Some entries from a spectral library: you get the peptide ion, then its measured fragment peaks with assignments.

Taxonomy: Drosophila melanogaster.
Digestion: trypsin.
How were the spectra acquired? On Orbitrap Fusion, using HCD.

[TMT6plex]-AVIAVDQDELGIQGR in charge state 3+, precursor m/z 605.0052
133.061	44	?
143.118	48	internal-AV-CO
158.093	40	y1-NH3
171.113	37	internal-AV
175.119	68	y1
181.061	13	?
209.056	14	?
215.103	47	internal-VD
215.114	16	y2-NH3
226.082	34	?
227.066	57	internal-DE-H2O
230.170	44	tag ion
232.141	107	y2
242.150	16	internal-IQ
244.093	131	internal-DQ
245.077	54	internal-DE
273.212	26	a1
282.072	33	?
286.140	25	internal-AVD
292.702	24	?
299.172	23	internal-GIQ
301.207	115	b1
324.083	22	?
325.162	37	?
326.146	41	?
342.093	96	?
342.236	17	?
343.172	62	y3-NH3
355.125	16	internal-QDE-H2O
356.109	18	?
359.120	91	internal-DQD
360.199	149	y3
372.281	55	a2
373.135	16	internal-QDE
400.276	333	b2
415.183	19	internal-DELG
453.126	15	?
458.188	15	internal-VDQD
471.136	23	?
473.284	96	y4
485.365	45	a3
499.257	14	y9-H2O^2+
513.279	34	y5-NH3
513.360	544	b3
521.293	14	?
530.305	642	y5
556.403	42	a4
583.395	25	?
584.397	999	b4
626.363	15	y6-NH3
643.390	318	y6
655.471	35	a5
683.467	351	b5
754.422	63	y7-H2O
772.433	190	y7
798.494	225	b6
815.520	14	?
887.460	175	y8
926.553	30	b7
998.492	56	y9-NH3
1015.518	42	y9
1041.579	50	b8
1130.545	49	y10
1170.622	35	b9
Assignment confidence: 0.99

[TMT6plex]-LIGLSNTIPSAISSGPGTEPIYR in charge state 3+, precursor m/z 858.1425
120.081	132	?
167.081	298	internal-PS-H2O
175.119	339	y1
183.149	112	?
185.092	222	internal-PS
198.087	151	?
230.170	719	tag ion
238.118	569	internal-PSA-H2O
248.181	147	?
252.098	143	?
256.129	552	internal-PSA
270.108	138	?
285.119	157	?
302.117	121	?
315.259	189	a1
321.155	139	y2-NH3
341.218	215	?
343.254	486	b1
376.275	319	?
381.140	146	?
399.151	325	?
455.781	322	?
456.338	456	b2
464.786	235	?
512.234	113	?
513.359	597	b3
531.292	171	y4-NH3
548.319	790	y4
560.315	166	?
598.449	164	a4
620.360	109	?
626.443	788	b4
677.361	139	y5
689.381	173	?
695.465	160	b5-H2O
713.475	567	b5
723.369	194	?
778.409	104	y6
827.519	640	b6
835.430	119	y7
846.484	234	?
884.537	264	?
900.571	269	a7
910.555	576	b7-H2O
928.566	999	b7
932.483	511	y8
947.531	168	?
989.504	410	y9
990.508	435	y9 isotope
1014.501	108	?
1023.639	205	b8-H2O
1032.508	335	?
1041.650	430	b8
1042.653	494	b8 isotope
1076.535	241	y10
1076.578	123	?
1077.538	364	?
1163.568	605	y11
1164.571	643	y11 isotope
1189.656	270	?
1276.651	135	y12
1277.655	214	?
1531.774	402	y15
1532.776	839	?
Assignment confidence: 0.99

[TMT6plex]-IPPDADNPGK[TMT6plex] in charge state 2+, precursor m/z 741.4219
167.081	24	?
173.150	33	?
175.119	31	?
175.156	28	?
176.160	44	?
186.153	19	?
188.160	34	?
192.118	21	?
213.087	27	internal-PD
229.167	27	?
229.186	20	?
230.170	999	tag ion
248.180	37	?
273.212	19	?
284.124	22	internal-PDA
288.203	22	?
299.061	37	?
310.139	47	internal-PPD
315.259	488	a1
343.254	513	b1
344.213	38	?
359.028	21	?
376.275	135	y1
381.176	27	internal-PPDA
399.150	59	internal-PDAD
399.186	33	?
433.297	51	y2
440.306	28	b2
473.328	24	?
496.169	24	?
496.203	141	internal-PPDAD
513.193	27	internal-PDADN
521.771	68	y8^2+
529.346	19	?
530.349	586	y3
570.298	439	y9^2+
582.251	20	?
593.219	37	?
610.246	105	internal-PPDADN
622.348	40	?
627.365	44	y4-NH3
627.771	24	?
644.392	295	y4
652.386	50	b4
667.397	35	?
712.419	18	?
759.419	53	y5
782.331	26	?
815.409	25	?
830.456	128	y6
838.451	35	b6
910.425	19	?
945.483	78	y7
952.494	26	b7
981.462	24	?
982.463	51	?
984.470	45	?
1025.509	29	y8-NH3
1042.536	145	y8
1121.578	34	y9-H2O
1122.566	29	y9-NH3
1139.588	478	y9
1324.708	25	?
1326.695	26	?
Assignment confidence: 0.99

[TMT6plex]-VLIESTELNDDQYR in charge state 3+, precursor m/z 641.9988
153.066	37	?
158.092	43	y1-NH3
171.076	55	?
175.119	151	y1
181.061	46	?
197.128	34	?
230.170	334	tag ion
231.097	46	internal-TE
254.113	42	?
282.108	44	?
300.119	35	?
301.243	95	a1
321.155	52	y2-NH3
329.238	267	b1
338.182	67	y2
344.213	57	?
376.275	152	?
401.234	35	?
414.328	36	a2
442.322	702	b2
449.214	57	y3-NH3
466.241	310	y3
489.360	66	?
520.308	85	?
527.412	54	a3
548.303	96	?
555.407	719	b3
572.397	82	?
574.845	48	?
581.268	268	y4
601.370	52	?
609.884	999	?
619.376	113	?
634.873	41	?
647.371	66	?
656.455	64	a4
671.465	45	?
684.449	506	b4
696.295	195	y5
730.409	38	?
753.471	203	b5-H2O
771.482	181	b5
792.327	77	y6-H2O
793.308	103	y6-NH3
810.338	482	y6
821.306	58	?
836.508	56	?
854.519	211	b6-H2O
872.529	94	b6
875.556	35	?
905.411	50	y7-H2O
906.396	56	y7-NH3
923.422	280	y7
973.577	47	a7
983.561	68	b7-H2O
989.598	38	?
1001.572	178	b7
1034.454	63	y8-H2O
1052.465	89	y8
1060.635	57	?
1061.635	131	?
1063.643	123	?
1125.627	44	?
1127.635	48	?
Assignment confidence: 0.99